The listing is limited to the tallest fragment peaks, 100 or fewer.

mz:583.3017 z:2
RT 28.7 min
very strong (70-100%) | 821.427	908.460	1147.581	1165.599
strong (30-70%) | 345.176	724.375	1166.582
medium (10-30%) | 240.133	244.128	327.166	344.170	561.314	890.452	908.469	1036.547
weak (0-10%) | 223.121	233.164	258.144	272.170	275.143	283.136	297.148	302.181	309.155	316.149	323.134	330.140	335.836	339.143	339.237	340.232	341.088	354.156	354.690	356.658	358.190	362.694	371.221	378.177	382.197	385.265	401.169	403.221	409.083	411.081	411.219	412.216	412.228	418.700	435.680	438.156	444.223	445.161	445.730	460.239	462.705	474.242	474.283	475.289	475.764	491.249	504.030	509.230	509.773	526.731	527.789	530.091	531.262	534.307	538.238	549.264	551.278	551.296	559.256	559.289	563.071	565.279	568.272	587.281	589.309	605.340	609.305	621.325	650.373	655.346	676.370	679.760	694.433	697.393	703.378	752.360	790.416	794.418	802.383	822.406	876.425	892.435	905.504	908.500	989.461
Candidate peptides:
1. EKSPYSIWR	very high, 99%
Modifications: none | Mass error: -3.4 ppm | Bond coverage: 6 of 8 | Precursor neutral mass: 1164.589 Da
Labelled peaks: 474.283 (y3); 561.314 (y4); 724.375 (y5); 362.694 (y5(2+)); 821.427 (y6); 411.219 (y6(2+)); 908.460 (y7); 1036.547 (y8); 258.144 (b2); 345.176 (b3); 344.170 (y2-NH3); 890.452 (y7-H2O); 445.730 (y7-H2O(2+)); 509.773 (y8-H2O(2+)); 240.133 (b2-H2O); 327.166 (b3-H2O); 587.281 (b5-H2O); 1165.599 (parent)

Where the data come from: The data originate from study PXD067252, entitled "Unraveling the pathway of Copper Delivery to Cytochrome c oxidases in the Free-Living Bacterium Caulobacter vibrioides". The sample under study is from Caulobacter vibrioides NA1000. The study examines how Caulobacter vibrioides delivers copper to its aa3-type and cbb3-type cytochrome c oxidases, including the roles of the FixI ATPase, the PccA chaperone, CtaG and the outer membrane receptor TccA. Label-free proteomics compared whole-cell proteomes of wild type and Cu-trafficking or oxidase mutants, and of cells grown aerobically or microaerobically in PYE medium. The sample: strain: NA1000; material: whole cells. Digestion protease: trypsin. Instrument: timsTOF Pro.